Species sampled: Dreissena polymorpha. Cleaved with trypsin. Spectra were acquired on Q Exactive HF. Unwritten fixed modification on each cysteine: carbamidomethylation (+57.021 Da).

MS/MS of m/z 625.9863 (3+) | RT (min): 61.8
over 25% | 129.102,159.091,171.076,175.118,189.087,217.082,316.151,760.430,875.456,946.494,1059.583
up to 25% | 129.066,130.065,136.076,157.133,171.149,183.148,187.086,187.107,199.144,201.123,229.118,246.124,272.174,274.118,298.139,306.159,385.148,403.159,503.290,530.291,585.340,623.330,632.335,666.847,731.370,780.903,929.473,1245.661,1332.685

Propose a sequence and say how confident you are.
TDVVESWIADKETQVR
Estimated probability: 0.99

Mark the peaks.
946.494 [y8] | 217.082 [b2] | 159.091 [imm. W] | 760.430 [y6] | 1059.583 [y9] | 316.151 [b3] | 189.087 [a2] | 875.456 [y7] | 175.118 [y1] | 274.118 [int SW] | 632.335 [y5] | 229.118 [int VE] | 731.370 [y12^2] | 385.148 [int ESW-H2O] | 171.149 [int VV-CO] | 1332.685 [y11] | 503.290 [y4] | 666.847 [y11^2] | 1245.661 [y10] | 199.144 [int VV] | 201.123 [int VE-CO] | 403.159 [int ESW] | 246.124 [int SW-CO] | 530.291 [y9^2] | 780.903 [y13^2] | 929.473 [y8-NH3] | 623.330 [y10^2] | 298.139 [b3-H2O]

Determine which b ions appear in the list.
b2 and b3.

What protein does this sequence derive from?
SH3 domain-containing protein (DPMN_194384, A0A9D3XYY4), residues 1636 to 1651 (other genes whose proteins hold it: 1).

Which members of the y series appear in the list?
y1, y4, y5, y6, y7, y8, y9, y10, y11, y12 and y13.